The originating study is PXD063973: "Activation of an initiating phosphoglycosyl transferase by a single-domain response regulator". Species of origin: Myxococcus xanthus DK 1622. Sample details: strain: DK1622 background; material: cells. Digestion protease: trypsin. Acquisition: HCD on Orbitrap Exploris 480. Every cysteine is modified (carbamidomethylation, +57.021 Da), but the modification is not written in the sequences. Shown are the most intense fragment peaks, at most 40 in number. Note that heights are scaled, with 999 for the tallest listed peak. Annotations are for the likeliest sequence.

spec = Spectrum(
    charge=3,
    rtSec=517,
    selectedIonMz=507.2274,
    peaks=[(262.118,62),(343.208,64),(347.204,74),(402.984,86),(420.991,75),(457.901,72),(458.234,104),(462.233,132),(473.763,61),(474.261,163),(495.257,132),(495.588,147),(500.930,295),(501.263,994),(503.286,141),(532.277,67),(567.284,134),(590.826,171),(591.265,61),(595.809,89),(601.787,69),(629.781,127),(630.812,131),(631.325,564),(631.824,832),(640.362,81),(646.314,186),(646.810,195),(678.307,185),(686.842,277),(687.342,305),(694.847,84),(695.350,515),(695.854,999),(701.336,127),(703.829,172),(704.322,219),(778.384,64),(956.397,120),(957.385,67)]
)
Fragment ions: 347.204 [y3] | 462.233 [y4] | 678.307 [y6] | 956.397 [y8] | 629.781 [y11^2] | 262.118 [b2]
Assignment: FNSSKDYSEDTAR
Confidence: good, 90%
Alternative assignments: none close
Formula: C63H94N18O26; Calculated mass: 1518.6587 Da; Mass error: +1.1 ppm; Cleavages seen: 5 of 12; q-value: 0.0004; Protein match: ATP-dependent zinc metalloprotease FtsH (ftsH, Q1D491); Species: Myxococcus xanthus; Termini: one end was not made by the enzyme